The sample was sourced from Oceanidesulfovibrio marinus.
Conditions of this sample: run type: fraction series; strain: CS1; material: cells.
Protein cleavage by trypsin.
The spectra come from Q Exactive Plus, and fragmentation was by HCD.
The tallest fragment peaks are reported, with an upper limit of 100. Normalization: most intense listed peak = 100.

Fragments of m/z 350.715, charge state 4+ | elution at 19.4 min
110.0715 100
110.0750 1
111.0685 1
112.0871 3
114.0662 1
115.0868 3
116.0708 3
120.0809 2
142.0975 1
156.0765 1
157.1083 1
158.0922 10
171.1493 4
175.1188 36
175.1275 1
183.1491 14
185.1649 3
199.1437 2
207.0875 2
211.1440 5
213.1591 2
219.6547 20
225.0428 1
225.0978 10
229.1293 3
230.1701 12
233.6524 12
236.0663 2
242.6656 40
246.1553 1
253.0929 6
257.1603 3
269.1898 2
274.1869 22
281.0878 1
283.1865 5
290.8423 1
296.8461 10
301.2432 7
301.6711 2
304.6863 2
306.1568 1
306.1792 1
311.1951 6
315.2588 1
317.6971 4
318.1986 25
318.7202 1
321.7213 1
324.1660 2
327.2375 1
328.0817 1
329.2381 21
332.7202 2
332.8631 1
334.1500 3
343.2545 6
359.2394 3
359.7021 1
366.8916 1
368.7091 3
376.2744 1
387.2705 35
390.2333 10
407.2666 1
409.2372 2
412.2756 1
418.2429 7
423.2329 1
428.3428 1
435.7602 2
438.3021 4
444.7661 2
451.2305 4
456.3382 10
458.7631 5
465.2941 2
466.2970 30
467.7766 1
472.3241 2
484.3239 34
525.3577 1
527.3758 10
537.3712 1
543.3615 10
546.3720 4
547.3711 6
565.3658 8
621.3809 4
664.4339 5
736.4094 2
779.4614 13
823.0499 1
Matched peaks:
ion	m/z
imm. H	110.07
imm. R-NH3	112.09
y1-H2O	157.11
y1-NH3	158.09
int VV-CO	171.15
y1	175.12
int PL-CO	183.15
int LV-CO	185.16
int VV	199.14
int PL	211.14
int LV	213.16
int DH-CO	225.10
tag ion	230.17
b2++	233.65
y4++	242.67
int DH	253.09
y2-NH3	257.16
y2	274.19
b3++	283.19
a1	301.24
b6+++	306.18
y5++	311.20
b1	329.24
b4++	332.72
y6-H2O++	359.70
y6++	368.71
y3	387.27
b5++	390.23
y7-H2O++	409.24
y7++	418.24
a2	438.30
int HVVD	451.23
b6++	458.76
b2	466.30
y8++	467.78
y4	484.32
a3	537.37
b3	565.37
y5	621.38
b4	664.43
y6	736.41
b5	779.46
Leading candidate: [+229.1629]-VHVVDHPLVR, probability 99%
Modified residues: a TMT 6/10/11-plex tag on the N-terminus | Formula: C61[13C]4H107N18[15N]O15 | Bond coverage: 9 of 9 | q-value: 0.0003 | Protein match: Uracil phosphoribosyltransferase (upp, A0A6P1ZEZ9) | Species: Oceanidesulfovibrio marinus | Measured neutral mass: 1398.831 Da | Order not shown by the fragments: none